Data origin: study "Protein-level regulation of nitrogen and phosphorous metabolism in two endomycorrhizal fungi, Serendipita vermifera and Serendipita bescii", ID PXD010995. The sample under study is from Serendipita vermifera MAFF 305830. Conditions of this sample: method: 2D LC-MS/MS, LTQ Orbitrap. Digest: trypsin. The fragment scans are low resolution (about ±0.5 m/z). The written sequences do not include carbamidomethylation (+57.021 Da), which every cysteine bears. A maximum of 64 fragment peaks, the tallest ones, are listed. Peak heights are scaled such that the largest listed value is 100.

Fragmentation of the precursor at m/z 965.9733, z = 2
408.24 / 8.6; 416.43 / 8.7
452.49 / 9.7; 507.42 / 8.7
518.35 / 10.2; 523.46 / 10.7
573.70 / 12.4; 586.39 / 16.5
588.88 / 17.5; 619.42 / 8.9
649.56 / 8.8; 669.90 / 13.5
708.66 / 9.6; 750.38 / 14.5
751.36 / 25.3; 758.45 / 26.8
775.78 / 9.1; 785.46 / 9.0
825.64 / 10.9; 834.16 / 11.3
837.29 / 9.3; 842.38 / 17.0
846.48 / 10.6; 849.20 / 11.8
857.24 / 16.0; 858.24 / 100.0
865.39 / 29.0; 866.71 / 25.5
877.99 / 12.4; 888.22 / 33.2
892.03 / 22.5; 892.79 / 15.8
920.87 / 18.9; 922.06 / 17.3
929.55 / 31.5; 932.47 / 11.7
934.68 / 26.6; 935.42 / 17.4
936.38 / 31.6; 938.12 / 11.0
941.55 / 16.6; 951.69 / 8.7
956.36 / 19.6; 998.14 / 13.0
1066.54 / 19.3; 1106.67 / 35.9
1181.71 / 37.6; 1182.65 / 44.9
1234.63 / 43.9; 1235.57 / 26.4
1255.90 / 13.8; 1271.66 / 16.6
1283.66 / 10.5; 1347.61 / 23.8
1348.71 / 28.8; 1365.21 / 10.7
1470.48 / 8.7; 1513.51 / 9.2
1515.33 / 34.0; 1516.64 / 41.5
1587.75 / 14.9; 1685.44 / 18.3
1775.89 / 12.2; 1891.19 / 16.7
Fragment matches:
y6	619.42
y7	750.38
y8	865.39
y9	936.38
y11	1106.67
y13	1234.63
y14	1347.61
y16	1515.33
y16^2	758.45
y18^2	858.24
b4	416.43
b9	825.64
b12	1066.54
b13	1181.71
y13 13C	1235.57
Top candidate: TDKAPALGAGLADMSNGDAR
Probability correct: 0.99
Other candidates: nothing close
Precursor error: +5.5 ppm; Share of listed intensity explained: 36%; Bond coverage: 9 of 19; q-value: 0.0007